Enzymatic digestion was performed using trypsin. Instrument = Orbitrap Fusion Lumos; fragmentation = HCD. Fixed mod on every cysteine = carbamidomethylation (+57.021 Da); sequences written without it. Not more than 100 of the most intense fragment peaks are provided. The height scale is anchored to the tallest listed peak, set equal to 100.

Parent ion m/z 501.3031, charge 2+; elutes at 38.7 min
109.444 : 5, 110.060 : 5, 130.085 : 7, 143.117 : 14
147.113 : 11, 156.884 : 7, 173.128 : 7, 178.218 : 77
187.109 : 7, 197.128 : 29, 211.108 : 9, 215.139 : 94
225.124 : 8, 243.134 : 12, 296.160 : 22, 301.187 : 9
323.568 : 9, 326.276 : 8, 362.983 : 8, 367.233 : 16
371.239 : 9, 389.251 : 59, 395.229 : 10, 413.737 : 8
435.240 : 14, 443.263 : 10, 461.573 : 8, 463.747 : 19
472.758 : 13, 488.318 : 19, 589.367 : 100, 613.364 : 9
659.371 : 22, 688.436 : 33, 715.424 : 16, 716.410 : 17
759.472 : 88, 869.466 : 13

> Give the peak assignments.
y1-NH3 at 130.085 | y1 at 147.113 | a2 at 215.139 | b2-H2O at 225.124 | b2 at 243.134 | b3-H2O at 296.160 | y2-H2O at 371.239 | y2 at 389.251 | b4-H2O at 395.229 | internal-TVK[+114.0429] at 443.263 | y3 at 488.318 | y4 at 589.367 | y5 at 688.436 | y6 at 759.472

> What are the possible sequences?
* EIAVTVK[+114.0429]K: confident

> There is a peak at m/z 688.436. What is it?
The annotation at m/z 688.436 is y5, which stands for the last 5 residues (VTVKK), charge 1+.

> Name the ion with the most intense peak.
m/z 589.367, ion y4, the last 4 residues (TVKK), charge 1+.